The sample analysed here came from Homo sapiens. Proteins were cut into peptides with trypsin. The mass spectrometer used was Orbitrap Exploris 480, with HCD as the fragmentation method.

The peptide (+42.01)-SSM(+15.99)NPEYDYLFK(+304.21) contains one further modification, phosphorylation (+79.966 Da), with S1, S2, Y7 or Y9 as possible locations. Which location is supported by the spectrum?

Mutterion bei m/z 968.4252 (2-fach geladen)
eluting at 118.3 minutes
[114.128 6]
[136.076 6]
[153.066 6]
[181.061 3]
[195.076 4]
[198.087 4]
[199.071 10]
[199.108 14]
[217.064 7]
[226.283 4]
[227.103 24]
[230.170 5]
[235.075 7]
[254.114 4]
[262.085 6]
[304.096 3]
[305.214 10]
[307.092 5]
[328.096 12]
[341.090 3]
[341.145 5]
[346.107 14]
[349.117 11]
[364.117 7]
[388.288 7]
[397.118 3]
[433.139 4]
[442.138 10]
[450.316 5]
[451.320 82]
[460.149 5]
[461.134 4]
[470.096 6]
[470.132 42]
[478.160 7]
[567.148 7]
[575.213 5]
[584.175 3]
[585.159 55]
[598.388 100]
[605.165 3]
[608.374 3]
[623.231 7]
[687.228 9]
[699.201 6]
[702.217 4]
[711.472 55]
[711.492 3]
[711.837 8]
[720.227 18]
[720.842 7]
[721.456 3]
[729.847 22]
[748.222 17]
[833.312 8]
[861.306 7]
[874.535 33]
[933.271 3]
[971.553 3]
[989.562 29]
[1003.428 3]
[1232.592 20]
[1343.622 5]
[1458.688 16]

Y7 accounts for y4 at 874.535 and y5 at 989.562, which Y9 cannot do. Judged by y8++ at 729.847, y6 at 1232.592 and y8 at 1458.688, the fit is to Y7 and not to S2. Ion(s) y8++ at 729.847, y6 at 1232.592 and y8 at 1458.688: match for Y7, no match for S1. Answer: Y7 ((+42.01)-SSM(+15.99)NPEY(+79.97)DYLFK(+304.21)).

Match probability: 0.99
Annotation:
* 136.08 = immonium Y
* 199.07 = b2-H2O
* 199.11 = int(PE-CO)
* 217.06 = int(SM(+15.99)-H2O)
* 227.10 = int(PE)
* 235.08 = int(SM(+15.99))
* 262.09 = int(M(+15.99)N)
* 305.21 = intact tag
* 341.15 = int(NPE)
* 346.11 = b3-H2O
* 349.12 = int(SM(+15.99)N)
* 364.12 = b3
* 451.32 = y1
* 460.15 = b4-H2O
* 461.13 = b4-NH3
* 470.13 = int(PEY(+79.97))
* 478.16 = b4
* 575.21 = b5
* 584.18 = int(NPEY(+79.97))
* 585.16 = int(PEY(+79.97)D)
* 598.39 = y2
* 687.23 = b6-NH3
* 711.47 = y3
* 720.84 = y8-H2O++
* 729.85 = y8++
* 748.22 = int(PEY(+79.97)DY)
* 861.31 = int(PEY(+79.97)DYL)
* 874.54 = y4
* 971.55 = y5-H2O
* 989.56 = y5
* 1232.59 = y6
* 1343.62 = y7-H2O
* 1458.69 = y8